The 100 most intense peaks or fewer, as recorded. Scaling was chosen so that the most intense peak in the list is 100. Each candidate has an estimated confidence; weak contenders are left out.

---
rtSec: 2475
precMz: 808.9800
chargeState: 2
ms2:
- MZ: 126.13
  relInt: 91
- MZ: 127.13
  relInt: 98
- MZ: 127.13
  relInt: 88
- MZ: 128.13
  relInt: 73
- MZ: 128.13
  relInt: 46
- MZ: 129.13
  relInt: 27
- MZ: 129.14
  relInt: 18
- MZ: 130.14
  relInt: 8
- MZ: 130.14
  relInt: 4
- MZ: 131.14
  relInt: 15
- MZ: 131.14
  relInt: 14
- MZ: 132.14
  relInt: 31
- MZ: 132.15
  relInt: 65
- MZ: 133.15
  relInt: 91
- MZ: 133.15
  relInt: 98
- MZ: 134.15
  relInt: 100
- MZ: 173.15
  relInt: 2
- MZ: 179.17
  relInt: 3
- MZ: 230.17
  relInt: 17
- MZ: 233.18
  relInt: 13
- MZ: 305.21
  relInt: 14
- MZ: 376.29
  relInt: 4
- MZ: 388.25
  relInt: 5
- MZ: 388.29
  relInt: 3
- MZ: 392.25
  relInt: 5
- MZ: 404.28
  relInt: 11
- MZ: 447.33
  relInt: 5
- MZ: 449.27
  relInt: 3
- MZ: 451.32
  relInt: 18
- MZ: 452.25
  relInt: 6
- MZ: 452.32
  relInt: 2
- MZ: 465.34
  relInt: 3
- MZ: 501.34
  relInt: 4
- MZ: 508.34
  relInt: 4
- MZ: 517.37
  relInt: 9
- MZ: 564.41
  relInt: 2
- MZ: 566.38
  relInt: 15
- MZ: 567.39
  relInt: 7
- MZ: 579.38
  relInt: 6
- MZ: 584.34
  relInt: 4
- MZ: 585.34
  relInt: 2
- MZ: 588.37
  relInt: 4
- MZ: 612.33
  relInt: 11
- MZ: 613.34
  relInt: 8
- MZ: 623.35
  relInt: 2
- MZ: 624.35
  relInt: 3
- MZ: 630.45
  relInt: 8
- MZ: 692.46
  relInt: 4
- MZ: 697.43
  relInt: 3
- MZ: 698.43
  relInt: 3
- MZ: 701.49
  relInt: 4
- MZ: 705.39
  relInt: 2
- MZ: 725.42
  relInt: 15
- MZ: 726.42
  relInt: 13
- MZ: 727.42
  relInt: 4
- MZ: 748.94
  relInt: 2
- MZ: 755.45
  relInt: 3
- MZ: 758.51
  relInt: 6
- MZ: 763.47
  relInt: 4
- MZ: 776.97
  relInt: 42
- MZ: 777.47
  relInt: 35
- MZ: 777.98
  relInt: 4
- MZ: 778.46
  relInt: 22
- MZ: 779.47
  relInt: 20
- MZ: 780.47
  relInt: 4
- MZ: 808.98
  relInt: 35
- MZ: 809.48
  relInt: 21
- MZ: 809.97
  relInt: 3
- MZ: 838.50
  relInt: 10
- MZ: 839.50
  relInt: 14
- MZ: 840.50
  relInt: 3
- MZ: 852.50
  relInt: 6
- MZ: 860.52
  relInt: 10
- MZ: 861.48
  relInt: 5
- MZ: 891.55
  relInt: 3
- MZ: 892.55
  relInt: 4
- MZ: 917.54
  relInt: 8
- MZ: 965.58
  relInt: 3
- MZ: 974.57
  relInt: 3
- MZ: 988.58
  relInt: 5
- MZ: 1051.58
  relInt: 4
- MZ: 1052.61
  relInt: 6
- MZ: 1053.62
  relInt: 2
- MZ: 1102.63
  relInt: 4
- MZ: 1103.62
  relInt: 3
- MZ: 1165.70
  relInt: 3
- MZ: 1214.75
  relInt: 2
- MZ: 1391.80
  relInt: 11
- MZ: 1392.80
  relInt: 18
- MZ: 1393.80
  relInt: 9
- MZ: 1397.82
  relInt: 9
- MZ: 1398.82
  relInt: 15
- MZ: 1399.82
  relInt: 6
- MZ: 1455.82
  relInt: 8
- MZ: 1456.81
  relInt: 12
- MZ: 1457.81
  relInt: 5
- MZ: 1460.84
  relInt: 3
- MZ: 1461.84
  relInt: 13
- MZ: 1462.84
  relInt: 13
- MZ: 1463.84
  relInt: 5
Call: (+304.21)-M(+15.99)ISLC(+57.02)LQK(+304.21)
P(correct): 90%
Close rivals: none in contention
PTMs: a TMTpro tag on the N-terminus, oxidation on M1, carbamidomethylation on C5 and a TMTpro tag on K8
Bonds covered: 7 of 7
Taxon: Homo sapiens
Neutral mass: 1615.945 Da
Order not shown by the fragments: none
Labelled peaks:
- reporter, 126.13
- reporter, 127.13
- reporter, 127.13
- reporter, 128.13
- reporter, 128.13
- reporter, 129.13
- reporter, 129.14
- reporter, 130.14
- reporter, 130.14
- reporter, 131.14
- reporter, 131.14
- reporter, 132.14
- reporter, 132.15
- reporter, 133.15
- reporter, 133.15
- reporter, 134.15
- tag ion, 305.21
- y1, 451.32
- b1, 452.25
- b2-CH4SO, 501.34
- y2, 579.38
- b3-CH4SO, 588.37
- y3, 692.46
- parent-CH4SO++, 776.97
- parent-CH4SO++ 13C, 777.47
- parent-CH4SO++ 13C2, 777.98
- y4, 852.50
- b5-CH4SO, 861.48
- y5, 965.58
- b6-CH4SO, 974.57
- y6, 1052.61
- y6 13C, 1053.62
- b7-CH4SO, 1102.63
- b7-CH4SO 13C, 1103.62
- y7, 1165.70

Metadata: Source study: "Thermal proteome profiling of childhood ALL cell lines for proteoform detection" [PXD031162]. The sample material stems from Homo sapiens. Experimental condition: material: cells; health: childhood B cell precursor acute lymphoblastic leukemia; extract: soluble protein after heat treatment; fraction: 56. Proteins were cut into peptides with trypsin. MS/MS on Q Exactive HF, fragmentation by HCD.